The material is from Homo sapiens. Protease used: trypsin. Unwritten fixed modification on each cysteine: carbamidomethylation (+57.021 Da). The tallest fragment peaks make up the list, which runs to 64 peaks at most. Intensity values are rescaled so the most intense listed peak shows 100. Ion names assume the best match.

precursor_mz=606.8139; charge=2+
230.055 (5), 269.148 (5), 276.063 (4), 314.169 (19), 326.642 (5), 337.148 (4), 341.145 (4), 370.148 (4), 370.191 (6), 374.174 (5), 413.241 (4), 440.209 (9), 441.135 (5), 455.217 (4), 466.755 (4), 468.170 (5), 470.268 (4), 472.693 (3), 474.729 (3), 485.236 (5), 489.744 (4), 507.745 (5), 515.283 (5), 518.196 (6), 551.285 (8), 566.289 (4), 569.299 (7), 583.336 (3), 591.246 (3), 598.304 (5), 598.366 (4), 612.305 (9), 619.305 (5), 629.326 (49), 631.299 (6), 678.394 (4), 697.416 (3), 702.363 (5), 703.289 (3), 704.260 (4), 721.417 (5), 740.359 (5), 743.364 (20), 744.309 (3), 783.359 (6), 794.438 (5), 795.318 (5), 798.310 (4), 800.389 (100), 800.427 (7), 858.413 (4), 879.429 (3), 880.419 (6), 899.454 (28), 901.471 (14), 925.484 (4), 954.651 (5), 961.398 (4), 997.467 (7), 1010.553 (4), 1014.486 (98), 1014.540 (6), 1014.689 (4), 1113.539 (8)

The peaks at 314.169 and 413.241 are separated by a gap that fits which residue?
The observed gap, 99.072, agrees with the residue mass of valine (V), 99.068.

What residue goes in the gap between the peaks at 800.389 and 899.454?
Between the peaks lies a gap of 99.065, matching valine (V), for which the residue mass is 99.068.

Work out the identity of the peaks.
800.389 = y7+, 1014.486 = y9+, 629.326 = y5+, 899.454 = y8+, 743.364 = y6+, 314.169 = b3+, 612.305 = y5-NH3+, 1113.539 = y10+, 997.467 = y9-NH3+, 783.359 = y7-NH3+, 507.745 = y9++, 598.304 = precursor-NH3++, 413.241 = b4+, 341.145 = NPE internal, 566.289 = b6-H2O+, 470.268 = b5+

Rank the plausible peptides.
* VVDVGNPEEVR: very high, 99%

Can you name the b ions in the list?
b3, b4 and b5.

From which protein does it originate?
Gem-associated protein 4 (GEMIN4, P57678), residues 837 to 847.

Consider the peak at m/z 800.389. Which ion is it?
Peak m/z 800.389 -> y7+: the last 7 residues (GNPEEVR), charge 1+.